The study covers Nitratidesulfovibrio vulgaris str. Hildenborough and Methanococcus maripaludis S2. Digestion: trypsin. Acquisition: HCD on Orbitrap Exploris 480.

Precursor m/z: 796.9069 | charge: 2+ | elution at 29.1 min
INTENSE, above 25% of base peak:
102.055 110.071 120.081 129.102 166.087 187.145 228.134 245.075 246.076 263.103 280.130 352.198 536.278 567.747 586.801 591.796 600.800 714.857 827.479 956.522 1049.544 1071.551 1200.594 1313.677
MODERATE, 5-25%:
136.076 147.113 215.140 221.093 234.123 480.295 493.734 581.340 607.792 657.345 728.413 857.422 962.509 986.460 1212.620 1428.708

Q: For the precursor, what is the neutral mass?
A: Take the m/z, subtract 1.00728, multiply what remains by 2, and you get 1591.799 Da.

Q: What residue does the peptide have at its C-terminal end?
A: Phenylalanine, F.

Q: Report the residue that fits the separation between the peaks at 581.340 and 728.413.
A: Spacing 147.073 -> phenylalanine (F), residue mass 147.068.

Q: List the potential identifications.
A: TLHKTFVEDEINF
Match confidence: 0.99

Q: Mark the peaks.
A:
102.055 immonium E
110.071 immonium H
120.081 immonium F
166.087 y1
187.145 a2
215.140 b2
228.134 internal-IN
263.103 y2-NH3
280.130 y2
352.198 b3
480.295 b4
536.278 b9^2
581.340 b5
591.796 b10-H2O^2
600.800 b10^2
657.345 b11^2
728.413 b6
827.479 b7
956.522 b8
1071.551 b9
1200.594 b10
1313.677 b11

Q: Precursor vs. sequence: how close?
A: The calculated m/z is 796.9014, so the error is +6.9 ppm.

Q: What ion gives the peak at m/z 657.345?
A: m/z 657.345 = b11^2; the first 11 residues (TLHKTFVEDEI), charge 2+.

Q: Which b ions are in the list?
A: b2, b3, b4, b5, b6, b7, b8, b9, b10 and b11.